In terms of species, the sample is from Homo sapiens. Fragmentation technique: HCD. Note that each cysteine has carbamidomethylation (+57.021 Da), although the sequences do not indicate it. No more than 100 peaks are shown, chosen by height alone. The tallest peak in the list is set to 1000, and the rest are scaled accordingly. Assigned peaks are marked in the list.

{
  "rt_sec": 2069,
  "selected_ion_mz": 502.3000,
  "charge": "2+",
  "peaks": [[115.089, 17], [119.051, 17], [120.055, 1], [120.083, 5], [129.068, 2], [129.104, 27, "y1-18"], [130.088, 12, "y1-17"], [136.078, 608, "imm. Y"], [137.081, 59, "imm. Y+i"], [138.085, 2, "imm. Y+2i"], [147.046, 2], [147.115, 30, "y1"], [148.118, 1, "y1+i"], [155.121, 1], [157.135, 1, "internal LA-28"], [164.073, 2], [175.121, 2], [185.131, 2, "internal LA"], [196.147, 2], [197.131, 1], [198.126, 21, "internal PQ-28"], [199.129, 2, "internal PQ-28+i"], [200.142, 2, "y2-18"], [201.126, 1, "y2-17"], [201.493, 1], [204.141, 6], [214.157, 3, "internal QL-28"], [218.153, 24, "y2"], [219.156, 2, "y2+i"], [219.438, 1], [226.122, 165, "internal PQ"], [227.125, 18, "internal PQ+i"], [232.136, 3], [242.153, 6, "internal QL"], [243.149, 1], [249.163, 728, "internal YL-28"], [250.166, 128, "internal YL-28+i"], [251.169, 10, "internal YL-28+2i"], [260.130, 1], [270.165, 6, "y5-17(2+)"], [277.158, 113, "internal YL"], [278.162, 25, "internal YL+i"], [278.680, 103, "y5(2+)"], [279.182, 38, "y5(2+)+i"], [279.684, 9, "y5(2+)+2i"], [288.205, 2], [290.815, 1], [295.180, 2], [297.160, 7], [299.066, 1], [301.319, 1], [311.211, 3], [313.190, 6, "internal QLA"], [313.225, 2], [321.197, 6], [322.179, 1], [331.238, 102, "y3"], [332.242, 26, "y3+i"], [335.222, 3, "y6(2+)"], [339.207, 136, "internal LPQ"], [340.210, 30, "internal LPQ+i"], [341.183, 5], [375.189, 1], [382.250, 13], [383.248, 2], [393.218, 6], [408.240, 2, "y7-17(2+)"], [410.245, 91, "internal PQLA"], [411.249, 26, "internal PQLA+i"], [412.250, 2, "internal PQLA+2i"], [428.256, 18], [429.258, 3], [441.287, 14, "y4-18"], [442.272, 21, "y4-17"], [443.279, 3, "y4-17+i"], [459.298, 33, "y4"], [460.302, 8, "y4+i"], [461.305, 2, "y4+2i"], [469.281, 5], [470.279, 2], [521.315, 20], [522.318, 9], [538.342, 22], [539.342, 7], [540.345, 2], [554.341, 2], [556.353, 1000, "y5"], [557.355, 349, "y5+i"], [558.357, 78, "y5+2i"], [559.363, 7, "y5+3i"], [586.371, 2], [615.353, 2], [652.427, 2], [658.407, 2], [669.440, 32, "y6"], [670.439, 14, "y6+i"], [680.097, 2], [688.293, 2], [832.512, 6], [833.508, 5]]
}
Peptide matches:
* [Carbamyl]-KYLPQLAK | 90%
Modified residues: carbamylation on the N-terminus | Molecular formula: C47H78N12O12 | Calculated mass: 1002.5862 Da | Precursor error: -0.8 ppm | Species: Homo sapiens